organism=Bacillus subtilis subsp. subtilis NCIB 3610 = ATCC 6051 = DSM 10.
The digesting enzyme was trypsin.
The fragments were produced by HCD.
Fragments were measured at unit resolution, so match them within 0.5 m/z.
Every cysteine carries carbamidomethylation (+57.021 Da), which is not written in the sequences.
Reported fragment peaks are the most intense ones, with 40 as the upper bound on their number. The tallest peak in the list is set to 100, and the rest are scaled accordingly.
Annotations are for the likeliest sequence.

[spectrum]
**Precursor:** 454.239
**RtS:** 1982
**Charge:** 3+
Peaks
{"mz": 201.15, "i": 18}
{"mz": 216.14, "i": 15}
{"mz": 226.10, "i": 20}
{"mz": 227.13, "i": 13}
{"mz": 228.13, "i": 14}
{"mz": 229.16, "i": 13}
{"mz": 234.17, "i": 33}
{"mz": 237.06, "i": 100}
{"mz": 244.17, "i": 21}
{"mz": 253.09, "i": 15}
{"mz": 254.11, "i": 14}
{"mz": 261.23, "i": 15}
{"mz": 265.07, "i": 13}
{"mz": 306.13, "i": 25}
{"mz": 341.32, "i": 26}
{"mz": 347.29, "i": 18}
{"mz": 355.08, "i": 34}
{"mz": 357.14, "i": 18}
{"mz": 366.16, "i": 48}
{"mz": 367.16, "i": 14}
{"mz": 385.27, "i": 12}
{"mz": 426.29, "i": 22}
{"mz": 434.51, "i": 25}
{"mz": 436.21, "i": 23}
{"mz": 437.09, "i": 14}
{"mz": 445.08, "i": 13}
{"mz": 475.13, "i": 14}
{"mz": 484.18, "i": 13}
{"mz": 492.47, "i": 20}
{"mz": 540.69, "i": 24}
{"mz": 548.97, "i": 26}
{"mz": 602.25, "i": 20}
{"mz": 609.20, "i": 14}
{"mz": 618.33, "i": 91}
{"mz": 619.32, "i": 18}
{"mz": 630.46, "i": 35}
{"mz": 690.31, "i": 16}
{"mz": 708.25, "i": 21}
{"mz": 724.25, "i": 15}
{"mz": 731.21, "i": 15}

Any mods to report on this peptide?
None to report.

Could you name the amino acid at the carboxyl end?
Lysine, i.e. K.

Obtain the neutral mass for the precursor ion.
Taking the proton mass 1.00728 off the m/z and then multiplying by 3 gives 1359.695 Da.

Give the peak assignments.
237.06 = a2 | 618.33 = y6 | 366.16 = y7++ | 630.46 = y11++ or b5 | 234.17 = y2 | 548.97 = y10++ | 492.47 = y9++ | 619.32 = y6 13C | 347.29 = y3 | 216.14 = y2-H2O | 265.07 = b2

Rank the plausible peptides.
TYIDHIPSSLSK (0.90)